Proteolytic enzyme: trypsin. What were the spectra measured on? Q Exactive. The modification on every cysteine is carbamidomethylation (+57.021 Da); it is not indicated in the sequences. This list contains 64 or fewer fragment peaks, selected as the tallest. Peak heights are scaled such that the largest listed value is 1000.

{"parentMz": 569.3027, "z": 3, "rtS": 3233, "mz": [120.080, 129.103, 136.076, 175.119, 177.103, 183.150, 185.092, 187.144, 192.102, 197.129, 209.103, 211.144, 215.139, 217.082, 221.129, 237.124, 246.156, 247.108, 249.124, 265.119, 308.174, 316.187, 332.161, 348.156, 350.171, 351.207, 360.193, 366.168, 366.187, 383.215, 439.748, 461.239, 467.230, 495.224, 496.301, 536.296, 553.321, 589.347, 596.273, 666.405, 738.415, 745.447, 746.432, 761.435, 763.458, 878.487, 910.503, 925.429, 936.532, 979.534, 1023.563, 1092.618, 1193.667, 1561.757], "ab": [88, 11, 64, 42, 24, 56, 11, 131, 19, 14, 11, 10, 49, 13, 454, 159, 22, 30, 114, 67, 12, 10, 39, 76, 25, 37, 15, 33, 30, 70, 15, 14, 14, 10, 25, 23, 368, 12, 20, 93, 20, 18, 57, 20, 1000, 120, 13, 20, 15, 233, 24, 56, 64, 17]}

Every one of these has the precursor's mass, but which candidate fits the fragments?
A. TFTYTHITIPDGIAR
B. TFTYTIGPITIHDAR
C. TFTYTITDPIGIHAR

C
Matched ions (b and y): 6 for A, 7 for B and 14 for C.

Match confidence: near certain, 99%
Marked peaks:
imm(F): 120.080
imm(Y): 136.076
y1: 175.119
internal PI-CO: 183.150
internal TI-CO: 187.144
internal TI-H2O: 197.129
internal HA: 209.103
internal PI: 211.144
internal TI: 215.139
internal TD: 217.082
a2: 221.129
internal TY-CO: 237.124
y2: 246.156
internal TY-H2O: 247.108
b2: 249.124
internal TY: 265.119
internal GIH: 308.174
internal TIT: 316.187
b3-H2O: 332.161
internal TYT-H2O: 348.156
b3: 350.171
internal TYT: 366.168
y3-NH3: 366.187
y3: 383.215
y8²⁺: 439.748
b4-H2O: 495.224
y4: 496.301
y5-NH3: 536.296
y5: 553.321
internal PIGIHA: 589.347
b5-H2O: 596.273
y6: 666.405
y7-NH3: 746.432
y7: 763.458
y8: 878.487
b8-H2O: 925.429
y9: 979.534
y10: 1092.618
y11: 1193.667